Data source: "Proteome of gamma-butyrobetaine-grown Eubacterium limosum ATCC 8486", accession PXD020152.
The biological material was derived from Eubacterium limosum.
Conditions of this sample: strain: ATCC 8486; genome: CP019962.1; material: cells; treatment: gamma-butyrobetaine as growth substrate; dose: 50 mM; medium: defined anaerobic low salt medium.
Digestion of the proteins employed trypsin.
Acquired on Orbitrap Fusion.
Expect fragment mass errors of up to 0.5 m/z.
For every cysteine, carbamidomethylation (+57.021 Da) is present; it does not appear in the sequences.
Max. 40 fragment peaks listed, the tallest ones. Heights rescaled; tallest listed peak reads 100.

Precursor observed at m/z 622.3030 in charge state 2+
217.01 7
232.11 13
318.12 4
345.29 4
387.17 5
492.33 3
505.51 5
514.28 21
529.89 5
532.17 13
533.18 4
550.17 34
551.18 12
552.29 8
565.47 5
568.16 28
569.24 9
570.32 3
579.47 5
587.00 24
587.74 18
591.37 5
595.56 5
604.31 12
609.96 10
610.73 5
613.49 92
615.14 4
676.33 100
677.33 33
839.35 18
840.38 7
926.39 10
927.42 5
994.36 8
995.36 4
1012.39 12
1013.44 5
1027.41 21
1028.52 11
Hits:
#1 SETSYPYAIGR [almost certain]
Modifications: none | Theoretical neutral mass: 1242.5881 Da | Mass error: +2.7 ppm | Intensity explained: 78% | Cleavages seen: 6 of 10 | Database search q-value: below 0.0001 | Precursor neutral mass: 1242.591 Da
Matched peaks: 217.01 is b2; 232.11 is y2; 318.12 is b3; 345.29 is y3; 387.17 is b4-H2O; 514.28 is y9(2+); 550.17 is b5-H2O; 551.18 is b5-H2O+i; 568.16 is b5; 569.24 is b5+i; 613.49 is parent-H2O(2+); 676.33 is y6; 677.33 is y6+i; 839.35 is y7; 840.38 is y7+i; 926.39 is y8; 927.42 is y8+i; 994.36 is b9-H2O; 995.36 is b9-H2O+i; 1012.39 is b9; 1013.44 is b9+i; 1027.41 is y9; 1028.52 is y9+i